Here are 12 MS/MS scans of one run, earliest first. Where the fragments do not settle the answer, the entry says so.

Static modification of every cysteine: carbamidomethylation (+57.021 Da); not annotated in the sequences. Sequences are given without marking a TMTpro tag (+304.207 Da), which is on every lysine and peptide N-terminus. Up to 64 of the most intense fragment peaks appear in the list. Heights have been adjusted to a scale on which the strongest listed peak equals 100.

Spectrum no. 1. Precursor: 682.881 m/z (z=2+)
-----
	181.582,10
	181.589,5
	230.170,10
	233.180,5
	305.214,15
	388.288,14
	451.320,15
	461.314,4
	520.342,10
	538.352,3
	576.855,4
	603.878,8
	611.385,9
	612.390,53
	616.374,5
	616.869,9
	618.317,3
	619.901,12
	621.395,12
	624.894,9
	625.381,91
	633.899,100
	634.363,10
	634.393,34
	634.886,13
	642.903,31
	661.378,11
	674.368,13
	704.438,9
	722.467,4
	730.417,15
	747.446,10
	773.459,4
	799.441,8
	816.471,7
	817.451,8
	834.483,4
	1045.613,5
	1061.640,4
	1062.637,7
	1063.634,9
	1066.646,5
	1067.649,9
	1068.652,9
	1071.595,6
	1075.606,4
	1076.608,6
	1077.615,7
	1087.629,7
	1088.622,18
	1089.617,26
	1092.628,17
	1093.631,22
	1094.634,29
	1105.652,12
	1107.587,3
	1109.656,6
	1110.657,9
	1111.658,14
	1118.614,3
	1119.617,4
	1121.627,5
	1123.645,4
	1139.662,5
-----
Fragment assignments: 451.320: y1 | 618.317: y2 | 461.314: b1 | 747.446: b5 | 520.342: y2-98 | 730.417: b5-17 | 816.471: b6-98 | 633.899: prec-98^2+ | 674.368: prec-17^2+ | 305.214: tag ion
Sequences that fit:
* RTGGAS(+79.97)K	0.35

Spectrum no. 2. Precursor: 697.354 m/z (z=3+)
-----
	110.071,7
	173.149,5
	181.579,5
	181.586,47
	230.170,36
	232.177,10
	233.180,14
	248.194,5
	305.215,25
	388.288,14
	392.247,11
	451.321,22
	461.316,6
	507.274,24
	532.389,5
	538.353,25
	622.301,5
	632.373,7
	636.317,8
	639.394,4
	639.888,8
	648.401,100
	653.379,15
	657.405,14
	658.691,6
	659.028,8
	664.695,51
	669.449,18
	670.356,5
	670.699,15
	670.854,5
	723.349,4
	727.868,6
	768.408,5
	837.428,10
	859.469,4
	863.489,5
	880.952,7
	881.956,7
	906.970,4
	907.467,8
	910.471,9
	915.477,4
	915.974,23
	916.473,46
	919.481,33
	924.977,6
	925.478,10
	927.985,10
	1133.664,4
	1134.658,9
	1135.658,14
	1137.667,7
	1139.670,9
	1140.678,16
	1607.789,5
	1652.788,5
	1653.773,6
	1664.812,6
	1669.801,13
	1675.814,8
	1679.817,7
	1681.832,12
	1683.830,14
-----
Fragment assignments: 451.321: y1 | 538.353: y2 | 653.379: y3 | 768.408: y4 | 727.868: y7^2+ | 392.247: b1 | 507.274: b2 | 636.317: b3 | 723.349: b4 | 837.428: y5-98 | 670.356: b7-98^2+ | 664.695: prec-98^3+ | 305.215: tag ion | 670.854: b7-98^2+ isotope
Sequences that fit:
* SDESKS(+79.97)DDSK	0.98
Theoretical neutral mass: 2089.0398 Da; Cleavages seen: 8 of 9; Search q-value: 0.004

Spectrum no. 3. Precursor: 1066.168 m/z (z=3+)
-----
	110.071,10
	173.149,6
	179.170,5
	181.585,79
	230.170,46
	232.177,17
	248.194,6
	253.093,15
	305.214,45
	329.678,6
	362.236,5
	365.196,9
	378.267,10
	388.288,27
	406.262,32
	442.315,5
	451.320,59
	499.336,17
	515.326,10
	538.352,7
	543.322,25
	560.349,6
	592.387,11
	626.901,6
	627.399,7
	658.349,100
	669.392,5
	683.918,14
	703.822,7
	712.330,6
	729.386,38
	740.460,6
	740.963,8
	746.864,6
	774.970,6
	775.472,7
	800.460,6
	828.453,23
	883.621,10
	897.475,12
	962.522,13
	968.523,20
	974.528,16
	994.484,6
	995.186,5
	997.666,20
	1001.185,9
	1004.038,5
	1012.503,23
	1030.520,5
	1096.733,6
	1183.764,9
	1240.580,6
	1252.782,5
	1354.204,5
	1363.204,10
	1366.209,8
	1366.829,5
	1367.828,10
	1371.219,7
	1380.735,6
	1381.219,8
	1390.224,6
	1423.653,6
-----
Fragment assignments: none
Sequences that fit: unassigned

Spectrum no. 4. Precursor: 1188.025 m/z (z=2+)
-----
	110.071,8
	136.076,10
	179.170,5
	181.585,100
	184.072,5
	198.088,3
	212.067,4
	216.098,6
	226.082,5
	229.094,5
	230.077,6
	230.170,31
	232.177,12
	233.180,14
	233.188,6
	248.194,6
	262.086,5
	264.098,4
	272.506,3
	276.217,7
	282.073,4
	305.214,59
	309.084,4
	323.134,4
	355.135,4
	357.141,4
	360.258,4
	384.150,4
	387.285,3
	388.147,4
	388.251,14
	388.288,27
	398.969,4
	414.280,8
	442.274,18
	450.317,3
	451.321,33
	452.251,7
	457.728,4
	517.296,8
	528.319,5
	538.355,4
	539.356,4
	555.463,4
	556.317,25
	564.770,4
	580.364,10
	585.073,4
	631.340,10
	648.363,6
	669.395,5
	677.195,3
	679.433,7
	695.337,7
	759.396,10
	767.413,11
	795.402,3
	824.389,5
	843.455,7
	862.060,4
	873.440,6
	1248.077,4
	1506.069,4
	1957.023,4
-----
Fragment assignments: none
Sequences that fit: not identified

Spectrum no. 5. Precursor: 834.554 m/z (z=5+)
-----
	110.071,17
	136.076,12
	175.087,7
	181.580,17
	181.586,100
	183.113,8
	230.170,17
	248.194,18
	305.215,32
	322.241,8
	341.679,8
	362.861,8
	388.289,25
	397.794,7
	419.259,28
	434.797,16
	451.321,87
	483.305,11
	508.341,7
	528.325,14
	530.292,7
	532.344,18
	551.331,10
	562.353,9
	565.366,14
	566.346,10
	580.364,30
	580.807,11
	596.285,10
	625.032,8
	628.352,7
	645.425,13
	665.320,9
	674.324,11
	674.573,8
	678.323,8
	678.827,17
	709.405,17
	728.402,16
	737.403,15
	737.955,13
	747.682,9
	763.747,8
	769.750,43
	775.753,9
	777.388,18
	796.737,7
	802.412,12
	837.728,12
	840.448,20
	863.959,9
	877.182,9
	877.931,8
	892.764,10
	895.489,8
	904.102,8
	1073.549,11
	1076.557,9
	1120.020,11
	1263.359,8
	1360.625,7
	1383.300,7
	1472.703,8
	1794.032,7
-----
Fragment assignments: none
Sequences that fit: no confident match

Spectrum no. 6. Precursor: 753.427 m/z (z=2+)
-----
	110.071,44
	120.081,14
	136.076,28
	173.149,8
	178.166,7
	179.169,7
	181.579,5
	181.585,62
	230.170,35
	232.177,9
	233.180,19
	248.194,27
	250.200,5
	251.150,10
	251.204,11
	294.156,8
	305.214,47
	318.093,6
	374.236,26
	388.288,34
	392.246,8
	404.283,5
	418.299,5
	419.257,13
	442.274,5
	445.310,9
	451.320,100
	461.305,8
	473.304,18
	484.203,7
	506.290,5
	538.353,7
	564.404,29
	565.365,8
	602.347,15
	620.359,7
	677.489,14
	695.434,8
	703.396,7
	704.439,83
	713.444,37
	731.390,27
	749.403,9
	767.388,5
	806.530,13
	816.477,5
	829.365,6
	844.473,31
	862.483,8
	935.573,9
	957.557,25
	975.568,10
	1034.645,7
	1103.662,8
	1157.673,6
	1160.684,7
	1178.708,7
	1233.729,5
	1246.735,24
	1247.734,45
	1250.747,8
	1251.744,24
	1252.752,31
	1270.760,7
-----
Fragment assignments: 451.320: y1 | 564.404: y2 | 677.489: y3 | 806.530: y4 | 935.573: y5 | 1034.645: y6 | 829.365: b4 | 473.304: b2-98 | 602.347: b3-98 | 731.390: b4-98 | 844.473: b5-98 | 957.557: b6-98 | 704.439: prec-98^2+ | 305.214: tag ion
Sequences that fit:
* S(+79.97)VEELIK	0.95
Theoretical neutral mass: 1504.8399 Da; Cleavages seen: 6 of 6; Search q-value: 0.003

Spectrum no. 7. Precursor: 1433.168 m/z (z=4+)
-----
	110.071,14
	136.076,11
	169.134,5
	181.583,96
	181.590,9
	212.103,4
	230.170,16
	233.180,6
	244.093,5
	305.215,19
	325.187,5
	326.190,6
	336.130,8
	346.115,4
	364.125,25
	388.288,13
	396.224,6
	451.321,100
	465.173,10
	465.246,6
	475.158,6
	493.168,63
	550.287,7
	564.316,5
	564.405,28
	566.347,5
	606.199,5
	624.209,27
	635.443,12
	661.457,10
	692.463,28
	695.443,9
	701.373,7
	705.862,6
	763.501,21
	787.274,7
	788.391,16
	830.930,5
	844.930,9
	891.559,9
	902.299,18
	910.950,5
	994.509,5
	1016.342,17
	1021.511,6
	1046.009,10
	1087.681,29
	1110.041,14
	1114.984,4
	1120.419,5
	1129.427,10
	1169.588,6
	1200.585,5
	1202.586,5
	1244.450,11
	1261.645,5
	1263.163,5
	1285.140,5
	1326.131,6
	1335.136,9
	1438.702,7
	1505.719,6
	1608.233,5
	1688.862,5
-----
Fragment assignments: none
Sequences that fit: no reliable match

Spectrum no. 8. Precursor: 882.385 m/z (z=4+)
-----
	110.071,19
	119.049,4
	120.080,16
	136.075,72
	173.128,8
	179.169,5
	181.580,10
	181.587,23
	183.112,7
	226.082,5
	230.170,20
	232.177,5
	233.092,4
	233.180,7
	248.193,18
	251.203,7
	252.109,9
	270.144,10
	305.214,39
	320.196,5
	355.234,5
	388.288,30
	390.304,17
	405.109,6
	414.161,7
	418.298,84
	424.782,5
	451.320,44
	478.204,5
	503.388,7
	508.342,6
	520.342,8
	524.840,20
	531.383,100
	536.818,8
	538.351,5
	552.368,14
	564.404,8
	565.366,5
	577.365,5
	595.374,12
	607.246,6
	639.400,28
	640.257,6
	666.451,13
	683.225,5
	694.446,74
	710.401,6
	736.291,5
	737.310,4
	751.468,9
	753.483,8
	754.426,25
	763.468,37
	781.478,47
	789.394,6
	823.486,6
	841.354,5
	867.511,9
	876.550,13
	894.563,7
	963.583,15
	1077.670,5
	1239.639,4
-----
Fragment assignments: none
Sequences that fit: unidentified

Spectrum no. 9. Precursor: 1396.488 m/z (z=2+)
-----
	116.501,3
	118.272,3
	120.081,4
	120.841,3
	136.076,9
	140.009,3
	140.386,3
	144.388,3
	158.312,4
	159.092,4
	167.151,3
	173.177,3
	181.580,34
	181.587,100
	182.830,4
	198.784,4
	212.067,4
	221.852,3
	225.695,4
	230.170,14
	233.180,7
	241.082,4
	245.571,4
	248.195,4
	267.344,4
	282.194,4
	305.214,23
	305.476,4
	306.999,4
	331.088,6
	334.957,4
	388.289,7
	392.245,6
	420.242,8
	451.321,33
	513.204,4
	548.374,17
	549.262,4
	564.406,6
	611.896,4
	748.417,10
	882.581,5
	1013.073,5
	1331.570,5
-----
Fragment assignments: none
Sequences that fit: none found

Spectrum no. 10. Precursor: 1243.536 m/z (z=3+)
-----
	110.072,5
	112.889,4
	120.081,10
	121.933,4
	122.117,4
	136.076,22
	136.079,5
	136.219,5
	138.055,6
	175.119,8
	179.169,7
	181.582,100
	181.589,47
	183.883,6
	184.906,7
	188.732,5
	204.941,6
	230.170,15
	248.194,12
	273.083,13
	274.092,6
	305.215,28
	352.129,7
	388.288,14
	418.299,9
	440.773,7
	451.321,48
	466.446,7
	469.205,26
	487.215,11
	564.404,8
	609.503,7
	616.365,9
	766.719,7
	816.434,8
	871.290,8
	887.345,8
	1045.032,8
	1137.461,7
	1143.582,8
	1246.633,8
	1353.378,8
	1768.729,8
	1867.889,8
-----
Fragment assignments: none
Sequences that fit: none found

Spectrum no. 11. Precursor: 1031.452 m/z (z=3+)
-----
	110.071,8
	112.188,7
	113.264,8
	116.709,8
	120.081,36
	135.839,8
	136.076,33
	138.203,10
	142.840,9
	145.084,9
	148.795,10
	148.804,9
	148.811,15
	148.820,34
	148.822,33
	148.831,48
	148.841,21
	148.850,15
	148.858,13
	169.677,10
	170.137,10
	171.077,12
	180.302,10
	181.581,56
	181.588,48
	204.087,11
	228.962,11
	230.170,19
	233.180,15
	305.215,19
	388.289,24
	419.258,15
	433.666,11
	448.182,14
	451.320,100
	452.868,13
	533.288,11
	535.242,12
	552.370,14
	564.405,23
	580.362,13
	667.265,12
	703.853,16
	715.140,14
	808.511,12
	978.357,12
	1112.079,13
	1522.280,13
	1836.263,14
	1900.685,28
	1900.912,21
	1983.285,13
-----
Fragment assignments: none
Sequences that fit: unassigned

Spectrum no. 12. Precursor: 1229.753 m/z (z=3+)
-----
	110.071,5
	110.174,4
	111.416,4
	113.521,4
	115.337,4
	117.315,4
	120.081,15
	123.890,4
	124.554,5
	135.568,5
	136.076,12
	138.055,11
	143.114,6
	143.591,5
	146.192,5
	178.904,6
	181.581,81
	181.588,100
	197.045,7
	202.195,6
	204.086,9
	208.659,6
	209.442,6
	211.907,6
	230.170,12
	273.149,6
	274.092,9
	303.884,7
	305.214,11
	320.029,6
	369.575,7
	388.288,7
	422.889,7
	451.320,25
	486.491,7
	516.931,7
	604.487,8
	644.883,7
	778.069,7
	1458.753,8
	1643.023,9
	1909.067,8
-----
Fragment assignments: none
Sequences that fit: unassigned

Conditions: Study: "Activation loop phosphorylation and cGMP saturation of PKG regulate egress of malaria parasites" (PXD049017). This sample is of Plasmodium falciparum 3D7 origin. Recorded for this sample: strain: 3D7; material: schizonts; treatment: compound 2 for 2 h then washout for 15 min; extract: phosphopeptides (SMOAC TiO2 and Fe-NTA), high pH reversed-phase fraction; tmt mix: PKG-GFP control, pkg T695A and pkg T695E lines (rapamycin treated), 3 biological x 2 technical replicates; fraction: 4. The protein sample was treated with trypsin for digestion. Instrument used: Orbitrap Eclipse. Fragmentation used: HCD.